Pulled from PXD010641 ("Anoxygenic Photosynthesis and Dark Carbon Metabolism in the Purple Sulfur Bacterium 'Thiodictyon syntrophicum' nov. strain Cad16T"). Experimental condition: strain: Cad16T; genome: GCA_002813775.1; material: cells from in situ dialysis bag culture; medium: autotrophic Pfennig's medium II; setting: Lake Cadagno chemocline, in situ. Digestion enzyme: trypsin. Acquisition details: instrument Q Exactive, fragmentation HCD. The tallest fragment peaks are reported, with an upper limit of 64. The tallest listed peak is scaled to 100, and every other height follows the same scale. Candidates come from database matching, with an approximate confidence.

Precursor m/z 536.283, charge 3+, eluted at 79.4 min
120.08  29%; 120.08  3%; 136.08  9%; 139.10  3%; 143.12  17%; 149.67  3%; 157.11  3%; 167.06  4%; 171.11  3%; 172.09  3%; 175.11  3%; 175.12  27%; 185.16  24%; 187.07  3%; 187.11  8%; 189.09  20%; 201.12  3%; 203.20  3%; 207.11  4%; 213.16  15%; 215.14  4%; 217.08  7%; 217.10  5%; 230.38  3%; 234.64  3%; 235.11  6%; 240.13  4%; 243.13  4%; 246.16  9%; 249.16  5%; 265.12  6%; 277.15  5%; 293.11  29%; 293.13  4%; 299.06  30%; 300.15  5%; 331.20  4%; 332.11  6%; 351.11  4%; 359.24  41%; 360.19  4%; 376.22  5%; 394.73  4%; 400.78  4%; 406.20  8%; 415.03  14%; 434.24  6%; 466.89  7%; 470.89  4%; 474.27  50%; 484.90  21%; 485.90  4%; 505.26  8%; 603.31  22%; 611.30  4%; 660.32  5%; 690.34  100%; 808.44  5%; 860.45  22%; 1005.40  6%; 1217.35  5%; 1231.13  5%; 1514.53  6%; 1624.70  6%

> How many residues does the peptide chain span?
14 residues.

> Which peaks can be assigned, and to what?
175.12 = y1; 246.16 = y2; 359.24 = y3; 474.27 = y4; 603.31 = y5; 690.34 = y6; 860.45 = y8; 213.16 = b2; 376.22 = b3; 505.26 = b4; 157.11 = y1-H2O; 185.16 = a2; 143.12 = int(GI-CO); 171.11 = int(GI); 187.07 = int(EG); 189.09 = int(SE-CO); 201.12 = int(IS); 215.14 = int(EI-CO); 217.08 = int(SE); 243.13 = int(EI); 249.16 = int(LY-CO); 265.12 = int(YE-CO); 277.15 = int(LY); 293.11 = int(YE); 300.15 = int(IEG); 332.11 = int(SED); 406.20 = int(LYE); 136.08 = Y immonium

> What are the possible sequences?
* VLYEIEGISEDLAR, probability 99%

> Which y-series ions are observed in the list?
y1, y2, y3, y4, y5, y6 and y8.

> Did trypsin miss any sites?
None were missed.

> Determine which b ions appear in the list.
b2, b3 and b4.

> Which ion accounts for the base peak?
For m/z 690.34, the assignment is y6: the last 6 residues (SEDLAR), charge 1+.